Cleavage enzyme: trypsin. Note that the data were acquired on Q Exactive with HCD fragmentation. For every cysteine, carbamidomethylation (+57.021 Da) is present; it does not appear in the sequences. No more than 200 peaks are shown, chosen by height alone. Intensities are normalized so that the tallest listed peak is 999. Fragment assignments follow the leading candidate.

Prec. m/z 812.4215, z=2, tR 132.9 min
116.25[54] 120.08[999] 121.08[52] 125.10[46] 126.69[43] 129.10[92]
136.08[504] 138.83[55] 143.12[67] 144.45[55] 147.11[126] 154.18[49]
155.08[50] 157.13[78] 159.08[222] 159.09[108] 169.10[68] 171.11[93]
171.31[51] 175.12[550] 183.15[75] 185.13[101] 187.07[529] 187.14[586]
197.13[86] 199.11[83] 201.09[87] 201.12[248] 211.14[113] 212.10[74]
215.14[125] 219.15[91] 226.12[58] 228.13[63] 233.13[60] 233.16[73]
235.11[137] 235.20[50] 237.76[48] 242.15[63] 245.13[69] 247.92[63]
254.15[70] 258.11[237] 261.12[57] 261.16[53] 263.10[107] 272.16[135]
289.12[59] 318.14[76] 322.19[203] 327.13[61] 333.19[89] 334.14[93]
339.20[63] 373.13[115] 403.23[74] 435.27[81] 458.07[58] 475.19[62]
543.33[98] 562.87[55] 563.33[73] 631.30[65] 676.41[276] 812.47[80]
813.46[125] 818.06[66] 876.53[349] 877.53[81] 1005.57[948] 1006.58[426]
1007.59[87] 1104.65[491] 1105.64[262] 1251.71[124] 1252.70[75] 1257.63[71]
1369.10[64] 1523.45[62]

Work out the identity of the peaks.
120.08 imm. F, 1005.57 y8, 175.12 y1, 187.07 b2, 1104.65 y9, 1006.58 y8 isotope, 876.53 y7, 676.41 y5, 1105.64 y9 isotope, 201.12 SL internal, 258.11 b3, 159.08 a2, 322.19 y2, 235.11 DF-CO internal, 1251.71 y10, 373.13 b4, 263.10 DF internal, 334.14 ADF internal, 1007.59 y8 2nd isotope, 201.09 EA internal, 877.53 y7 isotope, 435.27 y3, 1252.70 y10 isotope, 563.33 y4, 233.16 LF-CO internal, 242.15 LQ internal, 261.16 LF internal, 121.08 imm. F isotope

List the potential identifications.
GEADFVESLLQLFR
Confidence in the match: very strong

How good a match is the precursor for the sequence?
Theoretical m/z = 812.4225, thus error = -1.2 ppm.

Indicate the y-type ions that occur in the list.
y1, y2, y3, y4, y5, y7, y8, y9 and y10.

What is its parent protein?
Dedicator of cytokinesis protein 1 (DOCK1, Q14185), residues 764 to 777.